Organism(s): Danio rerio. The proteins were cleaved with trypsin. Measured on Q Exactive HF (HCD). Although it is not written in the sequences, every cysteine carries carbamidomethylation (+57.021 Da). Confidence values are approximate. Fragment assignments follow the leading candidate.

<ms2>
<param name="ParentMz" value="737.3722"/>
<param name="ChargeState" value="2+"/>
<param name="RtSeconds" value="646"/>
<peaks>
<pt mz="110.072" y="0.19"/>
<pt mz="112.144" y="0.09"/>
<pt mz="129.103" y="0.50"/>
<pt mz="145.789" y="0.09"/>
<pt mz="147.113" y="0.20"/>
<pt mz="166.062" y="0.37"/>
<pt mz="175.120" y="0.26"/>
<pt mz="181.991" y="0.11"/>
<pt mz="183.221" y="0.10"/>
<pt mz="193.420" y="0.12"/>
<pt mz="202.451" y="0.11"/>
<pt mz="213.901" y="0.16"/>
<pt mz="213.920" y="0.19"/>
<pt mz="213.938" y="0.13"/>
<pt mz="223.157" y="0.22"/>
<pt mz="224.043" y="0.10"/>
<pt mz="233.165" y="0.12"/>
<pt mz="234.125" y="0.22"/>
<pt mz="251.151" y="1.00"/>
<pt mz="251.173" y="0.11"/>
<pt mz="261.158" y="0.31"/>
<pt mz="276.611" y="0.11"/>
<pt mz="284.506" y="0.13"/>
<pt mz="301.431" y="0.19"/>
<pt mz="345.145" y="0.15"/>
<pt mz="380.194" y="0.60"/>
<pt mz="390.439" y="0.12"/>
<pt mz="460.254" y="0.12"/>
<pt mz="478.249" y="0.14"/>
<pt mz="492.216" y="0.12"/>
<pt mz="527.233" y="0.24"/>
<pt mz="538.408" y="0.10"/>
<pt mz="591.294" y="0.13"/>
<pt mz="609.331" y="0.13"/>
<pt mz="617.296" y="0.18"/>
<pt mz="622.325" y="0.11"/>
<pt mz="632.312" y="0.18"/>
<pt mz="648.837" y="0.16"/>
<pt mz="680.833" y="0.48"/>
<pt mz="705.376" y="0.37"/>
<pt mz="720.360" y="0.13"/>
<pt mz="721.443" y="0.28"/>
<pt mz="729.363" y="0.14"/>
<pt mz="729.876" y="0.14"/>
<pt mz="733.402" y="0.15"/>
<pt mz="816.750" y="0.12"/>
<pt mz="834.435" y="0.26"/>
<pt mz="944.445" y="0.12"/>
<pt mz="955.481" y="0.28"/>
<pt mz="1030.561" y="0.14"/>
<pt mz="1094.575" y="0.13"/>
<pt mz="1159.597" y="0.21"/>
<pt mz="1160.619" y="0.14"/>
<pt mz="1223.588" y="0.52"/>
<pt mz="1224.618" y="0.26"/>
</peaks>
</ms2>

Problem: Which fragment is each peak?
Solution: 147.113 (y1), 261.158 (y2), 460.254 (y4), 834.435 (y8), 1223.588 (y11), 680.833 (y12++), 251.151 (b2), 380.194 (b3), 527.233 (b4), 129.103 (y1-H2O), 1030.561 (y10-CH4SO), 1159.597 (y11-CH4SO), 648.837 (y12-CH4SO++), 223.157 (a2), 705.376 (precursor-CH4SO++), 110.072 (imm. H)

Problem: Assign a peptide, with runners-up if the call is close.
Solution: IHEM(+15.99)ITTATAQNK [0.99]